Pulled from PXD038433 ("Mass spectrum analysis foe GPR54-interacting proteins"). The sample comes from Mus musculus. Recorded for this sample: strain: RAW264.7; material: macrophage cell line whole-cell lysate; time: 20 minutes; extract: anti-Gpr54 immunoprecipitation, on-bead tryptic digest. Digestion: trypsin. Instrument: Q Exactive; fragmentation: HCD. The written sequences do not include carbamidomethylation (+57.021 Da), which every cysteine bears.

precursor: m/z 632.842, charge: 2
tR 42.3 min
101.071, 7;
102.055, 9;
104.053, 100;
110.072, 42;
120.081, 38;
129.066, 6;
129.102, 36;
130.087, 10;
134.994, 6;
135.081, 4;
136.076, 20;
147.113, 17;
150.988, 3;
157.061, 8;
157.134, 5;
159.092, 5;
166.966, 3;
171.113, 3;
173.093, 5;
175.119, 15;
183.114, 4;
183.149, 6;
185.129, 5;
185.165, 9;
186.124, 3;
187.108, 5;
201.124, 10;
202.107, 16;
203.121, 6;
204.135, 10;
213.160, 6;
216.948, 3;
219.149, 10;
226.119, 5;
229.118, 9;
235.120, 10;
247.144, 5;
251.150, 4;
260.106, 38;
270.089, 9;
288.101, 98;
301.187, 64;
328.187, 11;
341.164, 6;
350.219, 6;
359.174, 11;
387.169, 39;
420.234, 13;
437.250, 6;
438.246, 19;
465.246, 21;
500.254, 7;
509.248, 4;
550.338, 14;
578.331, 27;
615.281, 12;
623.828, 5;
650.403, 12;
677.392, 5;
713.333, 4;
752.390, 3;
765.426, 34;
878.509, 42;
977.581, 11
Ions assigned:
- y1 +K, 147.113
- y2 +G, 204.135
- y3 +P, 301.187
- y4 +H, 438.246
- y6 +VL, 650.403
- y7 +D, 765.426
- y8 +I, 878.509
- y9 +V, 977.581
- b1 +[+27.9949]-Q, 157.061
- b2 +M, 288.101
- b3 +V, 387.169
- b4 +I, 500.254
- b5 +D, 615.281
- y1-18, 129.102
- y1-17, 130.087
- y2-18, 186.124
- y2-17, 187.108
- y4-18, 420.234
- b2-18, 270.089
- a1, 129.066
- a2, 260.106
- a3, 359.174
- precursor-18^2, 623.828
- int. VI-28, 185.165
- int. ID-28, 201.124
- int. VI, 213.160
- int. ID, 229.118
- int. HP, 235.120
- int. LH, 251.150
- int. VID, 328.187
- int. VLH, 350.219
- int. DVLH, 465.246
- imm(Q), 101.071
- imm(M), 104.053
- imm(H), 110.072
Best candidate: [+27.9949]-QMVIDVLHPGK (confidence 0.90)
Mods: formylation on the N-terminus
Elemental formula: C56H93N15O16S
Share of listed intensity explained: 75%
Cleavages seen: 9 of 10
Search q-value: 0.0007
Protein match: Small ribosomal subunit protein eS24 (Rps24, P62849)
Organism: Mus musculus
Order not shown by the fragments: V6-L7